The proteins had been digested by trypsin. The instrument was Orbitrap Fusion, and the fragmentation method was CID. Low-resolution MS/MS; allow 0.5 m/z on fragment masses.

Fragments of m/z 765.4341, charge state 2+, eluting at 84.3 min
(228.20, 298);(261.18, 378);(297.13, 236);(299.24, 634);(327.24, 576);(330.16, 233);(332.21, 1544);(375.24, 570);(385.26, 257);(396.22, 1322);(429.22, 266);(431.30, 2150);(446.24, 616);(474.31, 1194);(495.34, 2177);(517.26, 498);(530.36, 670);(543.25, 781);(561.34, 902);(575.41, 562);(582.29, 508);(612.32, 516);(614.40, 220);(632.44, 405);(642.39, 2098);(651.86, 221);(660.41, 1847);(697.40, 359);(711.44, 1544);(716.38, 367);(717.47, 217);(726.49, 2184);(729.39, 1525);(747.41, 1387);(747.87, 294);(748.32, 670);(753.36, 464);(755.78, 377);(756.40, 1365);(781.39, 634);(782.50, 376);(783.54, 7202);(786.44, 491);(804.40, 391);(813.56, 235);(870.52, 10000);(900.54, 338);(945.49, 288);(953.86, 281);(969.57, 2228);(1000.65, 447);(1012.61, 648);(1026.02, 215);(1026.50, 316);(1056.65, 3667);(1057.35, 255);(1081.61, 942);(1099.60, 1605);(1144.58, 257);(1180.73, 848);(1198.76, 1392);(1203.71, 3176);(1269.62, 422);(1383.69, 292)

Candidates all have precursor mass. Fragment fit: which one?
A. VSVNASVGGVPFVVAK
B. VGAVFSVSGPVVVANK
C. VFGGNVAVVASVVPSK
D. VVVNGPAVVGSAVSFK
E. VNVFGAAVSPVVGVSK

B, i.e. VGAVFSVSGPVVVANK. Matches (b and y ions) = 5 for A, 24 for B, 4 for C, 2 for D and 3 for E.

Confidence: 99%
Marked peaks: 261.18 (y2); 332.21 (y3); 431.30 (y4); 530.36 (y5); 726.49 (y7); 783.54 (y8); 870.52 (y9); 969.57 (y10); 1056.65 (y11); 1203.71 (y12); 651.86 (y13 2+); 228.20 (b3); 327.24 (b4); 474.31 (b5); 561.34 (b6); 660.41 (b7); 747.41 (b8); 804.40 (b9); 1000.65 (b11); 1099.60 (b12); 1198.76 (b13); 1269.62 (b14); 1383.69 (b15); 612.32 (y6-NH3); 543.25 (b6-H2O); 642.39 (b7-H2O); 729.39 (b8-H2O); 786.44 (b9-H2O); 1081.61 (b12-H2O); 1180.73 (b13-H2O); 299.24 (a4); 446.24 (a5); 632.44 (a7); 756.40 (parent-H2O 2+)